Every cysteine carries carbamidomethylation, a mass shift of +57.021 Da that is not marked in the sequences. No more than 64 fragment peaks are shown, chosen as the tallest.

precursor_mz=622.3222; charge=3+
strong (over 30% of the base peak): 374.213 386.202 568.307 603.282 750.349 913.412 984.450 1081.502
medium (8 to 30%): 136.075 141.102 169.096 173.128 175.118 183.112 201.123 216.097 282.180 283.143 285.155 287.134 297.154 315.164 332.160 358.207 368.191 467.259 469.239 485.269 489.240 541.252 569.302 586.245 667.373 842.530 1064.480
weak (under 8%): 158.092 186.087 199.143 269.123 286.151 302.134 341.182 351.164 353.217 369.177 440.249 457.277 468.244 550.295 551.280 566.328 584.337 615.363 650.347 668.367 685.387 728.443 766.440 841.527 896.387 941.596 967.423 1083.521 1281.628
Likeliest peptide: VTNAVVTVPAYFNDAQR
Assignment confidence: 0.99
Molecular formula: C83H129N23O26; Monoisotopic mass: 1863.9479 Da; Precursor error: -1.7 ppm; Bond coverage: 14 of 16; Order taken from the database: V1-T2, A15-Q16
Annotation: 136.075 (imm Y), 141.102 (int. PA-CO), 158.092 (y1-NH3), 169.096 (int. PA), 173.128 (a2), 175.118 (y1), 183.112 (b2-H2O), 186.087 (int. NA), 199.143 (int. VV), 201.123 (b2), 216.097 (int. TN), 269.123 (int. TNA-H2O), 285.155 (int. NAV), 286.151 (y2-NH3), 287.134 (int. TNA), 297.154 (b3-H2O), 315.164 (b3), 332.160 (int. PAY), 358.207 (a4), 368.191 (b4-H2O), 369.177 (b4-NH3), 374.213 (y3), 386.202 (b4), 457.277 (a5), 467.259 (b5-H2O), 468.244 (b5-NH3), 485.269 (b5), 489.240 (y4), 541.252 (y9(2+)), 566.328 (b6-H2O), 584.337 (b6), 603.282 (y5), 667.373 (b7-H2O), 685.387 (b7), 750.349 (y6), 766.440 (b8-H2O), 896.387 (y7-NH3), 913.412 (y7), 967.423 (y8-NH3), 984.450 (y8), 1064.480 (y9-NH3), 1081.502 (y9), 1281.628 (y11)

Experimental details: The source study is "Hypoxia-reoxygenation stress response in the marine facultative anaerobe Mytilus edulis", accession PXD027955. organism=Mytilus edulis. Sample conditions: material: digestive gland mitochondria; extract: phosphoprotein enrichment; treatment: normoxic control. Digested with trypsin. Mass spectrometer used: Q Exactive.